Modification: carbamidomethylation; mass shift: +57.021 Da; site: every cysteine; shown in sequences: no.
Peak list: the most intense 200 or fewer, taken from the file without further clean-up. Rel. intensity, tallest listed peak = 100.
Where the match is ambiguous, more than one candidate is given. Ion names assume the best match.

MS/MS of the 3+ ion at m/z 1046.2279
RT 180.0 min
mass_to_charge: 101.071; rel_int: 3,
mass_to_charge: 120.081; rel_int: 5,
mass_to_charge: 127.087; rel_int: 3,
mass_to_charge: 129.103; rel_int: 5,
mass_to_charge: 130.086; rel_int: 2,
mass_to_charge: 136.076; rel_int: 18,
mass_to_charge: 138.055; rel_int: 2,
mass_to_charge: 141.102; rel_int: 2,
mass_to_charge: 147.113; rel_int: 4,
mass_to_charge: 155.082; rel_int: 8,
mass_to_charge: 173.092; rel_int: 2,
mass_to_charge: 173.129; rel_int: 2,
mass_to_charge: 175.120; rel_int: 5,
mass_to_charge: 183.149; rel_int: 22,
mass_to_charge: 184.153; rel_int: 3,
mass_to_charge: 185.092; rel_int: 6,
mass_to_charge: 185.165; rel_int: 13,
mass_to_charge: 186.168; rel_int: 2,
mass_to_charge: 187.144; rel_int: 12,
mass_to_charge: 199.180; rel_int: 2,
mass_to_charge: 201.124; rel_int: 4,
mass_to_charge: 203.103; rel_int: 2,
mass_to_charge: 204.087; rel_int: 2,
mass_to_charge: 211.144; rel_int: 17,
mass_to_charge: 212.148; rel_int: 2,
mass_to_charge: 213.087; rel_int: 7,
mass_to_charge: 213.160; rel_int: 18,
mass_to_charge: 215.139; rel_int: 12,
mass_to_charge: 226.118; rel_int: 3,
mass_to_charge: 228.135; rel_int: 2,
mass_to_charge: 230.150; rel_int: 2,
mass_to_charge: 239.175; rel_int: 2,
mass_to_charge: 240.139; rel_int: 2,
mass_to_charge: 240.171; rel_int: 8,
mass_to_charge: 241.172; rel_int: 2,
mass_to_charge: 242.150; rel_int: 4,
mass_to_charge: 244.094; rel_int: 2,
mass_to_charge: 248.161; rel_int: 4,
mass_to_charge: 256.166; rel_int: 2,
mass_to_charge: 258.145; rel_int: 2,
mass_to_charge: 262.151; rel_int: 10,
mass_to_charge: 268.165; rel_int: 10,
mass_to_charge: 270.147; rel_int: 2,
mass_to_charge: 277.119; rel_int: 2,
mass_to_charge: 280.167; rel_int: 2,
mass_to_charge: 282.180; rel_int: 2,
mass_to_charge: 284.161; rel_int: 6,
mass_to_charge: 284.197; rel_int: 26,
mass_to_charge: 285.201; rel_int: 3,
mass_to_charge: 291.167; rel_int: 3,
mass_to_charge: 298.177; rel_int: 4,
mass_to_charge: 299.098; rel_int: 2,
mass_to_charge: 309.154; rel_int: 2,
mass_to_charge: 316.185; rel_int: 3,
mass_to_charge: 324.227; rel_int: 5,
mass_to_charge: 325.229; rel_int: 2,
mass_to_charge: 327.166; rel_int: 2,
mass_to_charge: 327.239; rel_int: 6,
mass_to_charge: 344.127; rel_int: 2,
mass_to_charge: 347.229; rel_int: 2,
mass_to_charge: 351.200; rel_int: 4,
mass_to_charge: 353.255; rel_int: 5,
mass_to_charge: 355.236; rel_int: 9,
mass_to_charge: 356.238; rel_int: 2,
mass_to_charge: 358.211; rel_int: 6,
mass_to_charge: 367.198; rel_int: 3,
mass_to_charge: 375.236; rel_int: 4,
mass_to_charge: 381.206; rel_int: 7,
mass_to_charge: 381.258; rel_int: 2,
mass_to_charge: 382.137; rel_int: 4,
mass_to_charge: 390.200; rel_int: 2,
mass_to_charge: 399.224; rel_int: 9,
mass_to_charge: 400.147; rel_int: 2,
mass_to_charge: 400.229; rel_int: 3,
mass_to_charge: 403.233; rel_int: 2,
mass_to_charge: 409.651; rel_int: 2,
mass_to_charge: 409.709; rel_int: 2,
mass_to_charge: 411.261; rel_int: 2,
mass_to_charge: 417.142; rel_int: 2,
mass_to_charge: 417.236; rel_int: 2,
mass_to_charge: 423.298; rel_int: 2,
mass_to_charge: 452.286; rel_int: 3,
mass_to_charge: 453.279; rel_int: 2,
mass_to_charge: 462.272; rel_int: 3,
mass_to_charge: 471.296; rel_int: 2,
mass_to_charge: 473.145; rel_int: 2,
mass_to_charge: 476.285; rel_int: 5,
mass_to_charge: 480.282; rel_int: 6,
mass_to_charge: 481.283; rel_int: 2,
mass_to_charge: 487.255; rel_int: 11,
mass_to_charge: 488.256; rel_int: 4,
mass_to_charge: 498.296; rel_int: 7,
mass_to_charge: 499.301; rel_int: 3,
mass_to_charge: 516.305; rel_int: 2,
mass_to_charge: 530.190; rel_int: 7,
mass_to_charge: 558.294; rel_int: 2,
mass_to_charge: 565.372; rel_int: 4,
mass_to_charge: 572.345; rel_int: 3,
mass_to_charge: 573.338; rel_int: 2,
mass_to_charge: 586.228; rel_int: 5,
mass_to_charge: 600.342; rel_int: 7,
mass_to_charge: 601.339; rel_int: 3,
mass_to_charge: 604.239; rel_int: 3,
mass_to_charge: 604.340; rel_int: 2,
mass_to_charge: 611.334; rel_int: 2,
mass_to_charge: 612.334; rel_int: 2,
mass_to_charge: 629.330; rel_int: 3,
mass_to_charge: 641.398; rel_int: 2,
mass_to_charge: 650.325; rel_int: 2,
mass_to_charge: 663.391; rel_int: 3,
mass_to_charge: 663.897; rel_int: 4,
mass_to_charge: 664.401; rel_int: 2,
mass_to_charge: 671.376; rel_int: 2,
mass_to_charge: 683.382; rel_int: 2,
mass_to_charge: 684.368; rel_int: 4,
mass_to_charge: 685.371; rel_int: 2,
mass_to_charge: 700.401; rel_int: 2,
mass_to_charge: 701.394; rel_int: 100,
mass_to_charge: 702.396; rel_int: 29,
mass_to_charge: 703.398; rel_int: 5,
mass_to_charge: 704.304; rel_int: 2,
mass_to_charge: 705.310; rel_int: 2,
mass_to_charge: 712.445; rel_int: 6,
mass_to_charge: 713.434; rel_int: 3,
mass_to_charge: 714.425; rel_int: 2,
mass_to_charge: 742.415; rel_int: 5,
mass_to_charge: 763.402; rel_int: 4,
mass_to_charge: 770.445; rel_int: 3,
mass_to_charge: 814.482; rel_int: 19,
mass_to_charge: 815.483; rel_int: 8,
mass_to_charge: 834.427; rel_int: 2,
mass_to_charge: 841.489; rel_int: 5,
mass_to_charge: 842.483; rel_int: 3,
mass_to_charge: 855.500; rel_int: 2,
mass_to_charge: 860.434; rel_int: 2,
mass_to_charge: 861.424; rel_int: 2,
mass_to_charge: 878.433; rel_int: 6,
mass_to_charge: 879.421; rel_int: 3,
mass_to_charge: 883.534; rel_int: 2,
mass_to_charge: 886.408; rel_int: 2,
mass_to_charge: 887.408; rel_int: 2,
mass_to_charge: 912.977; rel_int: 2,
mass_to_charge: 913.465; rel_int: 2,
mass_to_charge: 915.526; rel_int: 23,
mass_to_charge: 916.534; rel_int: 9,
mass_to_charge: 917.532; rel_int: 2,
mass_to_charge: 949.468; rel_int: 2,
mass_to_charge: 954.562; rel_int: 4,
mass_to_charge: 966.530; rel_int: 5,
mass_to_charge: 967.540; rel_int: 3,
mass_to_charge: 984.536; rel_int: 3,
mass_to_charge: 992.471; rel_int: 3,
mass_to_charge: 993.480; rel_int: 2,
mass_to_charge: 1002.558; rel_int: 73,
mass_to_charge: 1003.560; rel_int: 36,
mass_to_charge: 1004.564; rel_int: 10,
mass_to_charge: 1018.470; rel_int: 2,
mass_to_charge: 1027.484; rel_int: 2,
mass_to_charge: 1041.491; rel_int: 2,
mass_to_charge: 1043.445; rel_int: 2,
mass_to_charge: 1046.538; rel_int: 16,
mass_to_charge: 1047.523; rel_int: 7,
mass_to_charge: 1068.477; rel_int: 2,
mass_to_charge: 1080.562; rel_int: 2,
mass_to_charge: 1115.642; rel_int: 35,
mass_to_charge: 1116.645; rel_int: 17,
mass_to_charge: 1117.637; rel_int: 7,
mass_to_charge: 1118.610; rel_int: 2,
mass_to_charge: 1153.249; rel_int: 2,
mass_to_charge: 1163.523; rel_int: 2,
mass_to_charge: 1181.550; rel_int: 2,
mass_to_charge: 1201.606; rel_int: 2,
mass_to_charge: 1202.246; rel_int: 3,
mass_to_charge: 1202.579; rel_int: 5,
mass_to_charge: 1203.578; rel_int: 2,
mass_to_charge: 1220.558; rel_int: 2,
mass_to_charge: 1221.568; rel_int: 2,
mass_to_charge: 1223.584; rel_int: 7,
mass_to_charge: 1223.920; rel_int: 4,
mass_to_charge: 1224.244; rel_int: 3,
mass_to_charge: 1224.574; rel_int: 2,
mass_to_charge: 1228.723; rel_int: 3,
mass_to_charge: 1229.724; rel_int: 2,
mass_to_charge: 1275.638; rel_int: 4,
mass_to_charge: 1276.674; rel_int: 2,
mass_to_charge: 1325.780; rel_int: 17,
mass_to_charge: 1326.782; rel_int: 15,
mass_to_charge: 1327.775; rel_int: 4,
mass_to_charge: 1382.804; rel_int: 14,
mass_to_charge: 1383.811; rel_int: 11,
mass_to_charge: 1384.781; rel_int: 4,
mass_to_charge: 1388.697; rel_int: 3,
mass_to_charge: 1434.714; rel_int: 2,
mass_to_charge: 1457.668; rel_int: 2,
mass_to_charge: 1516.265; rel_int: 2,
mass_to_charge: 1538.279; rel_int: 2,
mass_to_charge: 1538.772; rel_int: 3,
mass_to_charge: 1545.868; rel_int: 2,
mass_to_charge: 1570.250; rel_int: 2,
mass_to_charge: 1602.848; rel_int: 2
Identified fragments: 175.120 y1, 262.151 y2, 375.236 y3, 476.285 y4, 604.340 y5, 701.394 y6, 351.200 y6^2, 814.482 y7, 915.526 y8, 1002.558 y9, 1115.642 y10, 1228.723 y11, 1325.780 y12, 663.391 y12^2, 1382.804 y13, 1545.868 y14, 213.160 b2, 284.197 b3, 355.236 b4, 452.286 b5, 565.372 b6, 712.445 b7, 841.489 b8, 954.562 b9, 358.211 y3-17, 683.382 y6-18, 684.368 y6-17, 185.165 a2, 327.239 a4, 127.087 int. GP-28, 155.082 int. GP, 173.129 int. IS-28, 183.149 int. PL-28, 187.144 int. TL-28, 201.124 int. IS, 211.144 int. PL, 215.139 int. TL, 226.118 int. PQ, 242.150 int. VAA, 268.165 int. GPI, 277.119 int. FE, 282.180 int. APL, 309.154 int. PQT-18, 324.227 int. PII, 327.166 int. PQT, 390.200 int. LFE, 399.224 int. STLP, 411.261 int. PIIS, 487.255 int. PLFE, 600.342 int. PLFEL, 763.402 int. PLFELY, 101.071 imm. Q, 120.081 imm. F, 136.076 imm. Y, 184.153 int. PL-28 M+1, 186.168 a2 M+1, 212.148 int. PL M+1, 285.201 b3 M+1, 325.229 int. PII M+1, 356.238 b4 M+1, 400.229 int. STLP M+1, 488.256 int. PLFE M+1, 663.897 y12^2 M+1, 664.401 y12^2 M+2, 685.371 y6-17 M+1, 702.396 y6 M+1, 703.398 y6 M+2, 815.483 y7 M+1, 916.534 y8 M+1, 917.532 y8 M+2, 1003.560 y9 M+1, 1004.564 y9 M+2, 1116.645 y10 M+1, 1229.724 y11 M+1, 1326.782 y12 M+1, 1327.775 y12 M+2, 1383.811 y13 M+1
Possible sequences:
  LVAAPLFELYDNSTGYGPIISTLPQTLSR (confidence 99%)
Monoisotopic mass: 3135.6492 Da; Intensity explained: 68%; Cleavages seen: 22 of 28; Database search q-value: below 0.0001; Protein match: Cleavage and polyadenylation specificity factor subunit 5 (DPMN_177717, A0A9D4EAQ7)

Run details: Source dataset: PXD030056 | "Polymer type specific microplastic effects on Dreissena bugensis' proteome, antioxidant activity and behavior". Sample source (organism): Dreissena rostriformis bugensis. Conditions of this sample: material: digestive gland. Digestion of the proteins employed trypsin. MS instrument: Q Exactive HF-X.